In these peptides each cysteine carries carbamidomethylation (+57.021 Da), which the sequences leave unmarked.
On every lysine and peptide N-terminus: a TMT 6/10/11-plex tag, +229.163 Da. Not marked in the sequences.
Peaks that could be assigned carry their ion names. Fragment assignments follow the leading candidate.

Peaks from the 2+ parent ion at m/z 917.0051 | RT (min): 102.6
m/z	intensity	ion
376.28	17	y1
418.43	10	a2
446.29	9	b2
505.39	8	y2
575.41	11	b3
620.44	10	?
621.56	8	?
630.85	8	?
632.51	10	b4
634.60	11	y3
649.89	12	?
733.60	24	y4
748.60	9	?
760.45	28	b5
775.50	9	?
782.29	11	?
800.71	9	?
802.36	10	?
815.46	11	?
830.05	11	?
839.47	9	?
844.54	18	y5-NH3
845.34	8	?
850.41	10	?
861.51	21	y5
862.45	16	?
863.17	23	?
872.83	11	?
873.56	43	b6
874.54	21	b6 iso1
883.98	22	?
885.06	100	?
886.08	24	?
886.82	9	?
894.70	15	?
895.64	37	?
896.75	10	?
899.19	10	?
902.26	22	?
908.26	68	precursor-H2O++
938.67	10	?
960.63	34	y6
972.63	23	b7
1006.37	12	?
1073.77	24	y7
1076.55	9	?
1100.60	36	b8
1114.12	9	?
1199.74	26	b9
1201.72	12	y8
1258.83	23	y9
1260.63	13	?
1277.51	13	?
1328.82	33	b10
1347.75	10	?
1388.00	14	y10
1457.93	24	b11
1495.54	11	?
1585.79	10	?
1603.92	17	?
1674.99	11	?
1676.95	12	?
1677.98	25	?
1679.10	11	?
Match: SEEGQLVQVEEK, 99%
Modifications: only the fixed ones
Molecular formula: C73[13C]8H135N17[15N]2O28
Intensity explained: 48%
Bonds covered: 10 of 11
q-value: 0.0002
Source protein: ATP-binding cassette sub-family C member 5 (Abcc5, Q9R1X5)
Position in protein: 824-835
Precursor neutral mass: 1831.996 Da
Stretches of unproven order: S1-E2

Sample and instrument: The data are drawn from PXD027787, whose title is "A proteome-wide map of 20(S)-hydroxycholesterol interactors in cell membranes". The biological material was derived from Mus musculus. Sample conditions: strain: NIH3T3; material: cell lysate; extract: biotinylated 20(S)-hydroxycholesterol probe pulldown; method: TMT10plex labelling, real-time search. Peptides were generated by digestion with trypsin. Fragmentation was carried out by CID. Low-resolution MS/MS; allow 0.5 m/z on fragment masses.